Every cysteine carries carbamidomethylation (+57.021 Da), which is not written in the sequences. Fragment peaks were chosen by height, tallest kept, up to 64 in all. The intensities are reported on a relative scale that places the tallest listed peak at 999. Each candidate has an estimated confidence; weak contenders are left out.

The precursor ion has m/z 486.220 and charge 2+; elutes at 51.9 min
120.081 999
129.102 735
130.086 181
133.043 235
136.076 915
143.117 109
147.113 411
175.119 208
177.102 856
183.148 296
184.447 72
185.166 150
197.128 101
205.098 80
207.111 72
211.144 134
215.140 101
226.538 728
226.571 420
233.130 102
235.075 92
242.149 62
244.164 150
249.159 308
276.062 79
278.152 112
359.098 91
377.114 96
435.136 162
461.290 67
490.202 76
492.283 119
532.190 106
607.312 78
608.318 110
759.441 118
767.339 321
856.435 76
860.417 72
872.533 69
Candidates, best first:
1. GFCDTLMK (near certain)
Modified residues: only the fixed ones; Elemental formula: C41H66N10O13S2; Matched intensity: 47%; Backbone bonds with an ion: 5 of 7; Organism: Fervidobacterium changbaicum; Stretches of unproven order: G1-F2, T5-L6
Peak assignments: {"y1": 147.11, "y2": 278.15, "y4": 492.28, "y5": 607.31, "y6": 767.34, "b2": 205.10, "y1-H2O": 129.10, "y1-NH3": 130.09, "a2": 177.10, "CDT-H2O internal": 359.10, "CDT internal": 377.11, "Imm-F": 120.08, "Imm-C(cam)": 133.04}

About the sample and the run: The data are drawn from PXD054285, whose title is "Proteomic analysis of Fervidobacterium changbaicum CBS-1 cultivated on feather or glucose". Sample organism: Fervidobacterium changbaicum. Sample conditions: strain: CBS-1; genome: CP026721. The protease here was trypsin. Instrument: Orbitrap Exploris 480.